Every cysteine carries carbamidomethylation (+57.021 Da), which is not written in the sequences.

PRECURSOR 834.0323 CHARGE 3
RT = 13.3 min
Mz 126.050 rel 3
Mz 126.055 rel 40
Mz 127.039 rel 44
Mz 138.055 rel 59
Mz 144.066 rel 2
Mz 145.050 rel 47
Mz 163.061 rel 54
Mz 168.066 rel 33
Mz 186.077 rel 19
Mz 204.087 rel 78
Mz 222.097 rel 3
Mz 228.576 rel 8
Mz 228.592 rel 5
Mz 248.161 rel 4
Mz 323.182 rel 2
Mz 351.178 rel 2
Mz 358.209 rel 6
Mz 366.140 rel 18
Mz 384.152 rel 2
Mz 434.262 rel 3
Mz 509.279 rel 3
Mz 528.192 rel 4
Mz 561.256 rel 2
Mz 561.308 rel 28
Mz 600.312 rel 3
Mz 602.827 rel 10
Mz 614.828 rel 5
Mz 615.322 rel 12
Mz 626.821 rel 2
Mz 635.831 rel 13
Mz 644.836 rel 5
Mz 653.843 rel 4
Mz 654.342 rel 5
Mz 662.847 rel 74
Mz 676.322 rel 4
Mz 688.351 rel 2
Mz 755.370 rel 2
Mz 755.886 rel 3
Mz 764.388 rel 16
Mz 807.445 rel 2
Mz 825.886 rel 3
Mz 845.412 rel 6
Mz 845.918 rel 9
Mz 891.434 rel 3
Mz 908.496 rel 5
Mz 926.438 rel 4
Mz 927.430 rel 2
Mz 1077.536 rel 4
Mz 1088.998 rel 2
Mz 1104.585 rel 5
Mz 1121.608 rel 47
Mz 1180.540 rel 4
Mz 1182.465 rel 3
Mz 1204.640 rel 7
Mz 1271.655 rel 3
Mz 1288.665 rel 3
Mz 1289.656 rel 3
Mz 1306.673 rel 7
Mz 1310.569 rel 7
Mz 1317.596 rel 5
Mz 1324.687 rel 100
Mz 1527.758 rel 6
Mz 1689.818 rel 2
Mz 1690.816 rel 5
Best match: N[Glycan:HexNAc2Hex6]VTHHVSVTK
Probability correct: 90%
Could also be: n/a
Calculated mass: 2499.0746 Da
Precursor mass error: +0.2 ppm
From protein: SUN domain-containing protein 1 (SUN1, O94901)
Location: 561-570
Observed mass: 2499.075 Da
Residues the ladder does not order: N1-V2, H4-V6, S7-V8, T9-K10
Fragment assignments: 1324.687 (Y1) | 204.087 (HexNAc oxonium) | 662.847 (Y1^2+) | 138.055 (HexNAc fragment oxonium) | 1121.608 (Y0) | 168.066 (HexNAc-2H2O oxonium) | 561.308 (Y0^2+) | 186.077 (HexNAc-H2O oxonium) | 366.140 (HexHexNAc oxonium) | 764.388 (Y2^2+) | 845.918 (Y3^2+ isotope) | 845.412 (Y3^2+) | 1527.758 (Y2) | 908.496 (y(8)) | 1690.816 (Y3 isotope) | 528.192 (Hex2HexNAc oxonium) | 248.161 (y(2)) | 926.438 (Y4^2+) | 434.262 (y(4)) | 1689.818 (Y3) | 688.351 (b(6)) | 144.066 (HexNAc fragment oxonium) | 807.445 (y(7))

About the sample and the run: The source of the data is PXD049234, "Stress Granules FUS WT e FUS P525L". Sample source (organism): Homo sapiens. Experimental condition: material: stress granule immunoprecipitate; genotype: FUS wild type; treatment: anti-GFP pull-down (GFP-G3BP1); stress: sodium arsenite 0.5 mM. The proteins had been digested by trypsin. Peptides were fragmented with HCD and the spectra were recorded on Orbitrap Exploris 480.